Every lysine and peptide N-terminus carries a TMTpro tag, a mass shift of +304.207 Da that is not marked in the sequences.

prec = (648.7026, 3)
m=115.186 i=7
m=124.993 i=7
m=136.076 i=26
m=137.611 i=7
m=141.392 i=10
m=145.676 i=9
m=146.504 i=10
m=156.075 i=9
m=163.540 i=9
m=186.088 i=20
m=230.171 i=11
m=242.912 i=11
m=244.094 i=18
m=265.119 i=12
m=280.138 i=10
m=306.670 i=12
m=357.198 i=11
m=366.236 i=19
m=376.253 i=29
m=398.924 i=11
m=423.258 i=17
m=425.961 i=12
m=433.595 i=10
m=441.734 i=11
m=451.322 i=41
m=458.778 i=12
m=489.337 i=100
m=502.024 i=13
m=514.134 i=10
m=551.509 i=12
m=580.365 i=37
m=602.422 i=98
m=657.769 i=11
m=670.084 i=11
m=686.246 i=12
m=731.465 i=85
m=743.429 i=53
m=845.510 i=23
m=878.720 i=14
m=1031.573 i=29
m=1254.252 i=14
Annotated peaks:
489.337 → b2
602.422 → b3
731.465 → b4
743.429 → y3
451.322 → y1
580.365 → y2
1031.573 → b7
376.253 → b1
136.076 → imm(Y)
845.510 → b5
186.088 → int(NA)
244.094 → int(EN)
Putative peptide: ALIENADAVYEK (high, 99%)
Theoretical neutral mass: 1943.0861 Da
Backbone bonds with an ion: 9 of 11
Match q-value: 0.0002
Protein's organism: Mus musculus

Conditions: The sample was sourced from Mus musculus. Experimental condition: strain: Ts65Dn x B6C3F1 offspring; material: cerebral cortex synaptic fraction; extract: Triton-insoluble synaptic fraction. The proteins underwent trypsin digestion. Instrument: Orbitrap Fusion.